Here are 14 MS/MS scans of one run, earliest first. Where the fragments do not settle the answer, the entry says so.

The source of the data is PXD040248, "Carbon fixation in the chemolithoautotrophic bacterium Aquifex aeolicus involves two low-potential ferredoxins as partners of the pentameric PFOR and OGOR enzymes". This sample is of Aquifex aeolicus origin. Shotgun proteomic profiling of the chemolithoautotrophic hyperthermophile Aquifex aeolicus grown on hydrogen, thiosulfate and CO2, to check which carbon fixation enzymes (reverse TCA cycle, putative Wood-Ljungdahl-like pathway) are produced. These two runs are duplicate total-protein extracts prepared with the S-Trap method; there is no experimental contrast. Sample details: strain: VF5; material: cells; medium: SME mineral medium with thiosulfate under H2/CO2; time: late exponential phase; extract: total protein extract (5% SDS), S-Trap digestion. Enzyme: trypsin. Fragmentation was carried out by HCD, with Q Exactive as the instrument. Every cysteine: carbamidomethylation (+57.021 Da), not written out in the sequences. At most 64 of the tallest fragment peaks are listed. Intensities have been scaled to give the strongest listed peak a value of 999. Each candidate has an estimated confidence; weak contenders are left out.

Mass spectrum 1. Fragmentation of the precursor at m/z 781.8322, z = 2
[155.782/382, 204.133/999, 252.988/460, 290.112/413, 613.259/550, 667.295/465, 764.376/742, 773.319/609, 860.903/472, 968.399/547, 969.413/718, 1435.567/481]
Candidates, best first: {"KTDSYGEDGNYEGK": 0.60}
Matched peaks:
- 204.133: y(2)
- 667.295: y(6)
- 773.319: precursor-NH3(2+)
- 968.399: y(9)

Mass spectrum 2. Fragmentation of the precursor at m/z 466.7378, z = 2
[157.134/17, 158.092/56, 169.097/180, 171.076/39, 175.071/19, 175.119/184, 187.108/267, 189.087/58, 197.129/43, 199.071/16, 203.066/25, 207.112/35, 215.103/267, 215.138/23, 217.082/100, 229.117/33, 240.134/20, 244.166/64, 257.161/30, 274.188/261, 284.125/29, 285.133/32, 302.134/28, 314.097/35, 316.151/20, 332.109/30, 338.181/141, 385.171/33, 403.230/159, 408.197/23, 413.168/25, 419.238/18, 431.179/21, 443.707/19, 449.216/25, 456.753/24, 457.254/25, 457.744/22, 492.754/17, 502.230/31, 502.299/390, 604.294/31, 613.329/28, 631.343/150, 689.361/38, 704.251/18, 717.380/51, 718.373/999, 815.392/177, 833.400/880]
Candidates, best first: {"VDSEVEVR": 0.99}
Calculated mass: 931.4611 Da | Stretches of unproven order: none
Matched peaks:
- 158.092: y(1)-NH3
- 175.071: int. DS-CO
- 175.119: y(1)
- 187.108: a(2)
- 189.087: int. SE-CO
- 199.071: int. SE-H2O
- 203.066: int. DS
- 215.103: b(2)
- 217.082: int. SE
- 229.117: int. EV
- 257.161: y(2)-NH3
- 274.188: y(2)
- 284.125: b(3)-H2O
- 302.134: b(3)
- 314.097: int. DSE-H2O
- 316.151: int. SEV
- 332.109: int. DSE
- 403.230: y(3)
- 408.197: y(7)-H2O(2+)
- 413.168: b(4)-H2O
- 431.179: b(4)
- 502.299: y(4)
- 613.329: y(5)-H2O
- 631.343: y(5)
- 718.373: y(6)
- 815.392: y(7)-H2O
- 833.400: y(7)

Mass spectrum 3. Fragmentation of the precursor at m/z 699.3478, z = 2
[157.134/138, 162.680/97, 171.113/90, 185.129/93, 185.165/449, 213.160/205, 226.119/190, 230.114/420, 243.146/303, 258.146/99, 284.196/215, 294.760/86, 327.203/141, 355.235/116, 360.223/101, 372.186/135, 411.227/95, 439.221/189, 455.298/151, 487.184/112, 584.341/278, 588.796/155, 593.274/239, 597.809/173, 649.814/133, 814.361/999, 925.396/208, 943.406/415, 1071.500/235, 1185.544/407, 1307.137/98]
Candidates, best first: {"VLNKEPYDYEK": 0.99}
Calculated mass: 1396.6874 Da | Stretches of unproven order: P6-D8, Y9-K11
Matched peaks:
- 185.165: a(2)
- 213.160: b(2)
- 243.146: int. NK
- 258.146: y(2)-H2O
- 327.203: b(3)
- 372.186: int. NKE
- 439.221: y(3)
- 455.298: b(4)
- 584.341: b(5)
- 593.274: y(9)(2+)
- 649.814: y(10)(2+)
- 814.361: y(6)
- 925.396: y(7)-H2O
- 943.406: y(7)
- 1071.500: y(8)
- 1185.544: y(9)

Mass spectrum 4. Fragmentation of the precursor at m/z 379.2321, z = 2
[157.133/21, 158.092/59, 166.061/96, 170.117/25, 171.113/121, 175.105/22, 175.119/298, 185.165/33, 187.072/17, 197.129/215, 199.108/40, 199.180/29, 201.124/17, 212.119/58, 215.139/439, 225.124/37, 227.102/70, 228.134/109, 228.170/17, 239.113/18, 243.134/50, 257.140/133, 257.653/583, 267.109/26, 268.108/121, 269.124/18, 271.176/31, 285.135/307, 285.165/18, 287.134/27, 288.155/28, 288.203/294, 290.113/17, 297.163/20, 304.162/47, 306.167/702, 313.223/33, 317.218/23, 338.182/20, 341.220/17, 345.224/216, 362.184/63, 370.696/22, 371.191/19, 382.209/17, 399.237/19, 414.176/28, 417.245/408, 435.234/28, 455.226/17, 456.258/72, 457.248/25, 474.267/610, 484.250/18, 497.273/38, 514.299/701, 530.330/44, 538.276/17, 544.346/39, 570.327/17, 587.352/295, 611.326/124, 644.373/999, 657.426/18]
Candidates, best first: {"LGGLIER": 0.99}
Calculated mass: 756.4494 Da | Stretches of unproven order: none
Matched peaks:
- 158.092: y(1)-NH3
- 171.113: b(2)
- 175.119: y(1)
- 228.134: b(3)
- 287.134: y(2)-NH3
- 304.162: y(2)
- 313.223: a(4)
- 341.220: b(4)
- 399.237: y(3)-H2O
- 417.245: y(3)
- 530.330: y(4)
- 570.327: y(5)-NH3
- 587.352: y(5)
- 644.373: y(6)

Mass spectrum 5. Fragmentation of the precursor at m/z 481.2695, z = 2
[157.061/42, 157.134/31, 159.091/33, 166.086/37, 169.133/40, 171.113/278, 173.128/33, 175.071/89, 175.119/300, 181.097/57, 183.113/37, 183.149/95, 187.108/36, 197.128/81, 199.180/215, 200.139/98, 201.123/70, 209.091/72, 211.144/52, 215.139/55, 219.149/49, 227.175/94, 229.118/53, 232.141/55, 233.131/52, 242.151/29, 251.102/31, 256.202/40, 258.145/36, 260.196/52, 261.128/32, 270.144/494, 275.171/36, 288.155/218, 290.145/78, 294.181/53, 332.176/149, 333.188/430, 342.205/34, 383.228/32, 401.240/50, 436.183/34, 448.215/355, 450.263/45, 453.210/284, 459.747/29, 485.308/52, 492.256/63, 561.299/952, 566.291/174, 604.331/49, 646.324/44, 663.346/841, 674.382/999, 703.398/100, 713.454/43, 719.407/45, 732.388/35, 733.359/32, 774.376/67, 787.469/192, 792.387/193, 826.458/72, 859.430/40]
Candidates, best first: {"SSIILDTGR": 0.99}
Calculated mass: 960.5240 Da | Stretches of unproven order: none
Matched peaks:
- 157.061: b(2)-H2O
- 173.128: int. SI-CO
- 175.071: b(2)
- 175.119: y(1)
- 183.113: int. SI-H2O
- 199.180: int. II-CO
- 201.123: int. SI
- 227.175: int. II
- 229.118: int. LD
- 232.141: y(2)
- 270.144: b(3)-H2O
- 288.155: b(3)
- 333.188: y(3)
- 342.205: int. ILD
- 383.228: b(4)-H2O
- 401.240: b(4)
- 448.215: y(4)
- 561.299: y(5)
- 674.382: y(6)
- 787.469: y(7)

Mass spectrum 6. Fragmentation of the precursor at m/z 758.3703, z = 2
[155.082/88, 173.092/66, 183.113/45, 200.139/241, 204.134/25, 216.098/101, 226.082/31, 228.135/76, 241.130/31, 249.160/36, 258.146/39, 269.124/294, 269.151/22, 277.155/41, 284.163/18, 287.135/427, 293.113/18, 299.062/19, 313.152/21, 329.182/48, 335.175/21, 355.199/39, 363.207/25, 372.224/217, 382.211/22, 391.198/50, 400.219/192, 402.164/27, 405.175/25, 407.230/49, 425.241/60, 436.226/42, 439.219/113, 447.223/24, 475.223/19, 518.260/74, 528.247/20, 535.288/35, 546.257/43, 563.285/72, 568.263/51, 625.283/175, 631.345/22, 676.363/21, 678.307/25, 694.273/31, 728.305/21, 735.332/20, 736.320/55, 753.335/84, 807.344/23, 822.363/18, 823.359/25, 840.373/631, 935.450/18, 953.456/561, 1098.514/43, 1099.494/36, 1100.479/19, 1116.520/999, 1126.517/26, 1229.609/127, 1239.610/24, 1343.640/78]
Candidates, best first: {"ATNIYISQGEYEK": 0.99}
Calculated mass: 1514.7253 Da | Stretches of unproven order: A1-T2, Y11-K13
Matched peaks:
- 155.082: b(2)-H2O
- 173.092: b(2)
- 200.139: int. NI-CO
- 216.098: int. TN
- 228.135: int. NI
- 249.160: int. IY-CO
- 258.146: y(2)-H2O
- 269.124: b(3)-H2O
- 277.155: int. IY
- 287.135: b(3)
- 293.113: int. EY
- 329.182: int. TNI
- 372.224: a(4)
- 382.211: b(4)-H2O
- 391.198: int. NIY
- 400.219: b(4)
- 402.164: int. SQGE
- 439.219: y(3)
- 535.288: a(5)
- 546.257: b(5)-NH3
- 563.285: b(5)
- 568.263: y(4)
- 625.283: y(5)
- 676.363: b(6)
- 735.332: y(6)-H2O
- 736.320: y(6)-NH3
- 753.335: y(6)
- 822.363: y(7)-H2O
- 840.373: y(7)
- 935.450: y(8)-H2O
- 953.456: y(8)
- 1098.514: y(9)-H2O
- 1099.494: y(9)-NH3
- 1116.520: y(9)
- 1229.609: y(10)
- 1343.640: y(11)

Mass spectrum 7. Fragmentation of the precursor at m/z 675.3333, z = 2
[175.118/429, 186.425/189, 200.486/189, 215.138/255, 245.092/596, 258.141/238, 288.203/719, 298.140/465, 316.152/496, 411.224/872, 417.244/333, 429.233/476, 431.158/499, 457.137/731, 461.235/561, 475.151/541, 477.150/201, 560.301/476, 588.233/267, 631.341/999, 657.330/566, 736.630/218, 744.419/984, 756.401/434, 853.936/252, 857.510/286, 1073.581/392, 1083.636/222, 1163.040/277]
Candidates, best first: {"EM(ox)DTLLAVGEQK": 0.99}
Calculated mass: 1348.6544 Da | Stretches of unproven order: E1-M2, D3-T4, G9-K12
Matched peaks:
- 258.141: y(2)-NH3
- 461.235: y(4)
- 475.151: b(4)-H2O
- 560.301: y(5)
- 588.233: b(5)-H2O
- 631.341: y(6)
- 744.419: y(7)
- 857.510: y(8)
- 1073.581: y(10)

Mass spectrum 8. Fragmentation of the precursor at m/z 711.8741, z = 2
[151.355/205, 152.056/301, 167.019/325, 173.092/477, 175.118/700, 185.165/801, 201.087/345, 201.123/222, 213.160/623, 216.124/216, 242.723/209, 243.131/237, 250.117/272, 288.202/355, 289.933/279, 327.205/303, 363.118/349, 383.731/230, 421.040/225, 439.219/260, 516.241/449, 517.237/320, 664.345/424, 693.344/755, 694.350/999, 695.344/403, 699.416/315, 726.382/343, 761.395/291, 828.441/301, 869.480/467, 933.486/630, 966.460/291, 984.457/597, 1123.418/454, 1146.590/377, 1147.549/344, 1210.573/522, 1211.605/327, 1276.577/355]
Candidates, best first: {"IVNYSM(ox)TNPIVR": 0.90}
Calculated mass: 1421.7337 Da | Stretches of unproven order: I1-V2, S5-M6, T7-V11
Matched peaks:
- 175.118: y(1)
- 185.165: a(2)
- 213.160: b(2)
- 327.205: b(3)
- 699.416: y(6)
- 828.441: y(7)-H2O
- 869.480: y(8)-CH4SO
- 933.486: y(8)
- 1146.590: y(10)-CH4SO
- 1210.573: y(10)

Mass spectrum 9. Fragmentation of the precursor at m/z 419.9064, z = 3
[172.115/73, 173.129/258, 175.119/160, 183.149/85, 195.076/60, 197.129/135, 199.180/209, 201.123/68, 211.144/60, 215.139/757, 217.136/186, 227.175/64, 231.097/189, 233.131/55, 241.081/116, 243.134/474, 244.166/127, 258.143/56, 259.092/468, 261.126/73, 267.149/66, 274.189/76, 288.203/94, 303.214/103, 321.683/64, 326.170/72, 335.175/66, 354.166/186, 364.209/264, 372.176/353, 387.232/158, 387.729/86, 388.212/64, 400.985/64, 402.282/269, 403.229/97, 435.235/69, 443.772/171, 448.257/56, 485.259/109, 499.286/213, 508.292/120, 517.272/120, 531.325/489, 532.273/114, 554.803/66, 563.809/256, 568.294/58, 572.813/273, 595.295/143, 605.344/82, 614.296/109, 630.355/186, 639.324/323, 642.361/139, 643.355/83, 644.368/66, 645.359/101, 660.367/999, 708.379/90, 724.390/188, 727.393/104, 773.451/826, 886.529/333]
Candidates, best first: {"IEELLEEVRK": 0.99}
Calculated mass: 1256.6976 Da | Stretches of unproven order: R9-K10
Matched peaks:
- 199.180: int. LL-CO
- 215.139: a(2)
- 227.175: int. LL
- 231.097: int. EE-CO
- 241.081: int. EE-H2O
- 243.134: b(2)
- 259.092: int. EE
- 303.214: y(2)
- 321.683: y(5)-H2O(2+)
- 354.166: b(3)-H2O
- 372.176: b(3)
- 387.232: y(6)(2+)
- 402.282: y(3)
- 443.772: y(7)(2+)
- 485.259: b(4)
- 499.286: y(8)-H2O(2+)
- 508.292: y(8)(2+)
- 531.325: y(4)
- 563.809: y(9)-H2O(2+)
- 572.813: y(9)(2+)
- 642.361: y(5)-H2O
- 660.367: y(5)
- 727.393: b(6)
- 773.451: y(6)
- 886.529: y(7)

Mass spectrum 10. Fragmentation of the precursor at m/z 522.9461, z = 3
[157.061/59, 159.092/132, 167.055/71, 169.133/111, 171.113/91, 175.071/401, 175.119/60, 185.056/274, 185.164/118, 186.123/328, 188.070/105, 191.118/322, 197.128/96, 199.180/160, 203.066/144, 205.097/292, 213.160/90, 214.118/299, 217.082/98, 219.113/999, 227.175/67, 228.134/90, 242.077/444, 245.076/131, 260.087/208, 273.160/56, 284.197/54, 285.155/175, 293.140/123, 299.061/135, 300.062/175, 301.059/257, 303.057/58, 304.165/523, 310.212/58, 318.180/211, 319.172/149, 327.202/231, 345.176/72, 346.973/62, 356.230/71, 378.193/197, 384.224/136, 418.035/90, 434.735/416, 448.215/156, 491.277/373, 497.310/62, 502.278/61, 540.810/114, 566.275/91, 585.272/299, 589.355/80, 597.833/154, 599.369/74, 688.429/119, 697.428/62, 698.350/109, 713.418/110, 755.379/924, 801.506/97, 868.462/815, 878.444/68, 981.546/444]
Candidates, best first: {"DSGLNVIIGLHEGSR": 0.99}
Calculated mass: 1565.8162 Da | Stretches of unproven order: D1-S2, G9-L10, G13-S14
Matched peaks:
- 171.113: int. GL
- 175.071: a(2)
- 175.119: y(1)
- 185.056: b(2)-H2O
- 185.164: int. VI-CO
- 186.123: int. NV-CO
- 199.180: int. II-CO
- 203.066: b(2)
- 213.160: int. VI
- 214.118: int. NV
- 227.175: int. II
- 228.134: int. LN
- 242.077: b(3)-H2O
- 260.087: b(3)
- 284.197: int. IIG
- 285.155: int. GLN
- 293.140: y(5)(2+)
- 319.172: y(3)
- 327.202: int. LNV
- 378.193: y(7)(2+)
- 384.224: int. GLNV
- 434.735: y(8)(2+)
- 448.215: y(4)
- 491.277: y(9)(2+)
- 540.810: y(10)(2+)
- 585.272: y(5)
- 597.833: y(11)(2+)
- 755.379: y(7)
- 868.462: y(8)
- 981.546: y(9)

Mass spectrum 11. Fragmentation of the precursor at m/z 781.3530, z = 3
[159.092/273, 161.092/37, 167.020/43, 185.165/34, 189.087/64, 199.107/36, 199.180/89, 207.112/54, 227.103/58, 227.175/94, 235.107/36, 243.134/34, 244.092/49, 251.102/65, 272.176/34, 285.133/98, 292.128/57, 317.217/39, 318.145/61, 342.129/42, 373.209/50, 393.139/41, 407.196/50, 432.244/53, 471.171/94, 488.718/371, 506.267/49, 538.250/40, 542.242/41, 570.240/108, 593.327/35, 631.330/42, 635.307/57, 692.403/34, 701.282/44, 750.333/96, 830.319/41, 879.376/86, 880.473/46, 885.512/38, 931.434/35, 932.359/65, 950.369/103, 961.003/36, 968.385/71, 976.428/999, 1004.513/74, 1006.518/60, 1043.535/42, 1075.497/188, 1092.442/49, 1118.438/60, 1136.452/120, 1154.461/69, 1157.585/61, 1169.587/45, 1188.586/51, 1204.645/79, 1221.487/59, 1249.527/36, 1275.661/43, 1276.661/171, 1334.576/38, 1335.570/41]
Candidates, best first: {"STFSEEEGTWIVPEDEVMEK": 0.99}
Calculated mass: 2341.0308 Da | Stretches of unproven order: S1-T2, F3-T9, M18-K20
Matched peaks:
- 159.092: imm. W
- 161.092: a(2)
- 189.087: b(2)
- 199.107: int. PE-CO
- 207.112: int. FS-CO
- 227.103: int. PE
- 235.107: int. FS
- 318.145: b(3)-H2O
- 342.129: int. PED
- 407.196: y(3)
- 471.171: int. PEDE
- 488.718: y(8)(2+)
- 506.267: y(4)
- 538.250: y(9)(2+)
- 570.240: int. PEDEV
- 635.307: y(5)
- 701.282: int. PEDEVM
- 750.333: y(6)
- 879.376: y(7)
- 950.369: b(9)-H2O
- 968.385: b(9)
- 976.428: y(8)
- 1075.497: y(9)
- 1136.452: b(10)-H2O
- 1154.461: b(10)
- 1188.586: y(10)
- 1249.527: b(11)-H2O

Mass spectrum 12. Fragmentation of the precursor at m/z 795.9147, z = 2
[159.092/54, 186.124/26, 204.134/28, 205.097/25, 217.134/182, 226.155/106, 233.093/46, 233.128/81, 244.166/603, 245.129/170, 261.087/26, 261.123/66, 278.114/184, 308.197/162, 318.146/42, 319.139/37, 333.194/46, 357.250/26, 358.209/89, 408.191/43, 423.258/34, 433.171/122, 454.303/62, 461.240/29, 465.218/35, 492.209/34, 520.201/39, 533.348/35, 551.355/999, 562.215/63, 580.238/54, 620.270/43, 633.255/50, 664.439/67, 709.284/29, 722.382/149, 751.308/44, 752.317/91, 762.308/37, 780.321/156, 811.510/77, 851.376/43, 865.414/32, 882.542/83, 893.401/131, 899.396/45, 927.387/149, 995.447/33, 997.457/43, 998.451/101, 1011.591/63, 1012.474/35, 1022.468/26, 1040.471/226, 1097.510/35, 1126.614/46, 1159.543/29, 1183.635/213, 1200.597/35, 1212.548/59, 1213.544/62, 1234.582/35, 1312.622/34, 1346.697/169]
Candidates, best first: {"FPYGDEAFIPPLPK": 0.99}
Calculated mass: 1589.8130 Da | Stretches of unproven order: P13-K14
Matched peaks:
- 217.134: a(2)
- 226.155: y(2)-H2O
- 233.128: int. PY-CO
- 244.166: y(2)
- 245.129: b(2)
- 261.123: int. PY
- 308.197: int. IPP
- 318.146: int. PYG
- 357.250: y(3)
- 408.191: b(3)
- 433.171: int. PYGD
- 454.303: y(4)
- 461.240: int. EAFI
- 465.218: b(4)
- 551.355: y(5)
- 562.215: int. PYGDE
- 580.238: b(5)
- 633.255: int. PYGDEA
- 664.439: y(6)
- 709.284: b(6)
- 722.382: y(13)(2+)
- 762.308: b(7)-H2O
- 780.321: b(7)
- 811.510: y(7)
- 882.542: y(8)
- 899.396: a(8)
- 927.387: b(8)
- 1011.591: y(9)
- 1012.474: a(9)
- 1022.468: b(9)-H2O
- 1040.471: b(9)
- 1126.614: y(10)
- 1183.635: y(11)
- 1234.582: b(11)
- 1346.697: y(12)

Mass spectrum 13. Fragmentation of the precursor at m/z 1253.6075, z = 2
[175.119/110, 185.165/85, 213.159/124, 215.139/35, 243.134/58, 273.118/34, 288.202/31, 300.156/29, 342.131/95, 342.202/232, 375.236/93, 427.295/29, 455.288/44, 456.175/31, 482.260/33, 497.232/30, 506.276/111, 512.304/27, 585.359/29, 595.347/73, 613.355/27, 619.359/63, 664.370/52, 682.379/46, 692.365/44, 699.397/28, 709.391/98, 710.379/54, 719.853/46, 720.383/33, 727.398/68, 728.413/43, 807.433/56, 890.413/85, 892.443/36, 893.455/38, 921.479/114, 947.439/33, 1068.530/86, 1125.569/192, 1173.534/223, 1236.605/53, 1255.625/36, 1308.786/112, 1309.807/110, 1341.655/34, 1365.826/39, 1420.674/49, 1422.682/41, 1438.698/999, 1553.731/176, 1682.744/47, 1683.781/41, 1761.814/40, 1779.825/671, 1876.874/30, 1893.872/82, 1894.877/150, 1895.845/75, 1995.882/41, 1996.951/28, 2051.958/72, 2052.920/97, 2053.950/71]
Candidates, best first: {"VLELGTNPEDPSEGFNSTIMSLR": 0.99}
Calculated mass: 2505.2057 Da | Stretches of unproven order: V1-L2, S12-E13, G14-F15, S17-T18
Matched peaks:
- 175.119: y(1)
- 185.165: a(2)
- 213.159: b(2)
- 215.139: int. TI
- 243.134: int. LE
- 273.118: int. GTN
- 288.202: y(2)
- 300.156: int. ELG
- 342.131: int. PED
- 342.202: b(3)
- 375.236: y(3)
- 427.295: a(4)
- 455.288: b(4)
- 456.175: int. NPED
- 506.276: y(4)
- 512.304: b(5)
- 585.359: a(6)
- 595.347: b(6)-H2O
- 613.355: b(6)
- 619.359: y(5)
- 709.391: b(7)-H2O
- 710.379: b(7)-NH3
- 719.853: y(13)(2+)
- 727.398: b(7)
- 807.433: y(7)
- 890.413: y(16)(2+)
- 921.479: y(8)
- 947.439: y(17)(2+)
- 1068.530: b(10)
- 1125.569: y(10)
- 1236.605: y(11)-H2O
- 1341.655: y(12)
- 1420.674: b(14)-H2O
- 1553.731: y(14)
- 1682.744: y(15)
- 1761.814: y(16)-H2O
- 1779.825: y(16)
- 1893.872: y(17)
- 1894.877: y(17) 13C
- 2051.958: y(19)

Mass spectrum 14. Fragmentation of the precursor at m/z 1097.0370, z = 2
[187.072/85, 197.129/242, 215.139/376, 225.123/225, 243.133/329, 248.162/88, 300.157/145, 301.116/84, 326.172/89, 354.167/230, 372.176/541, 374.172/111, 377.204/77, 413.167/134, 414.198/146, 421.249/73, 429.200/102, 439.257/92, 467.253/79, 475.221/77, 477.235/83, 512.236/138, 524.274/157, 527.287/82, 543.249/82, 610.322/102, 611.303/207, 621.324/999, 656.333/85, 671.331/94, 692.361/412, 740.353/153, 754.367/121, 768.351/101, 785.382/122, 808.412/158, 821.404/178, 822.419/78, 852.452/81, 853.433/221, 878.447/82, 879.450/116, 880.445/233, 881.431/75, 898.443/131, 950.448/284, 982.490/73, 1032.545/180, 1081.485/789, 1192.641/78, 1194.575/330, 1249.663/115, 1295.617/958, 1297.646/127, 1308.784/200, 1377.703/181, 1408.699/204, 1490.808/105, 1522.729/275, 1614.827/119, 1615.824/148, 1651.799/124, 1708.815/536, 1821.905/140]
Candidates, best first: {"EIEIGENITIMEEAPFETK": 0.99}
Calculated mass: 2192.0559 Da | Stretches of unproven order: E1-I2, T18-K19
Matched peaks:
- 187.072: int. GE
- 215.139: a(2)
- 225.123: b(2)-H2O
- 243.133: b(2)
- 248.162: y(2)
- 300.157: int. EIG
- 301.116: int. GEN
- 354.167: b(3)-H2O
- 372.176: b(3)
- 374.172: int. IME
- 377.204: y(3)
- 414.198: int. IGEN
- 429.200: int. EIGE
- 467.253: b(4)-H2O
- 475.221: int. TIME
- 524.274: y(4)
- 621.324: y(5)
- 671.331: b(6)
- 692.361: y(6)
- 768.351: b(7)-NH3
- 785.382: b(7)
- 821.404: y(7)
- 880.445: b(8)-H2O
- 881.431: b(8)-NH3
- 898.443: b(8)
- 950.448: y(8)
- 982.490: b(9)-NH3
- 1081.485: y(9)
- 1194.575: y(10)
- 1295.617: y(11)
- 1408.699: y(12)
- 1522.729: y(13)
- 1651.799: y(14)
- 1708.815: y(15)
- 1821.905: y(16)